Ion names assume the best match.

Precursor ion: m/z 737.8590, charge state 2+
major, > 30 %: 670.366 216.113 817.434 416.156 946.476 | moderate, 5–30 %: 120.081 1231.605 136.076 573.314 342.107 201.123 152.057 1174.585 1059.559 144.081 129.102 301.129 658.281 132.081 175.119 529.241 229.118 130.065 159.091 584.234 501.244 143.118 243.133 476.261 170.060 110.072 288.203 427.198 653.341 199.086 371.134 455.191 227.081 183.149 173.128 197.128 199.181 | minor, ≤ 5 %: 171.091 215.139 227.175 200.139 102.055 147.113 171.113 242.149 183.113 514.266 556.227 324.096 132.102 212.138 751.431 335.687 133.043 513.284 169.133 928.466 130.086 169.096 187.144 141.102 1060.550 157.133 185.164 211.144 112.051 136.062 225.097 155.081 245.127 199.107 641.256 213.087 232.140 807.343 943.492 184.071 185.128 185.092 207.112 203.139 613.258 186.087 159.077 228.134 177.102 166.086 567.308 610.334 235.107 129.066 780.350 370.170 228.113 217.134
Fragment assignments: 670.366 (y6); 216.113 (a1); 817.434 (y7); 416.156 (b3); 946.476 (y8); 120.081 (immonium F); 1231.605 (y11); 573.314 (y5); 201.123 (int(DI-CO)); 1174.585 (y10); 1059.559 (y9); 301.129 (b2); 658.281 (b5); 175.119 (y1); 529.241 (b4); 229.118 (int(DI)); 159.091 (immonium W); 501.244 (a4); 243.133 (int(IE)); 476.261 (y4); 653.341 (y6-NH3); 215.139 (int(IE-CO)); 102.055 (immonium E); 335.687 (y6 2+); 928.466 (y8-H2O); 245.127 (int(FP)); 232.140 (y2); 217.134 (int(FP-CO))
Ranking:
- (+57.02)-WGDIEFPPPFGR | 90%
Calculated mass: 1473.7041 Da
Explained intensity: 60%
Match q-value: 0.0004
Source protein: ATP-citrate synthase (Acly, Q91V92)
Position in protein: 233-244
Protein's organism: Mus musculus
Measured neutral mass: 1473.703 Da

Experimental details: The biological source of the sample is Mus musculus. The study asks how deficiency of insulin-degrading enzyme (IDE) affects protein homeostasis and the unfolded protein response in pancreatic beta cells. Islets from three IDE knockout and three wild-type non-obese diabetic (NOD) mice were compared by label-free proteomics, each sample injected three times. Peptides were produced with trypsin as the protease. The experiment used timsTOF as its mass spectrometer. Multiply charged fragments may be listed at their singly charged m/z, since the data were charge-deconvoluted.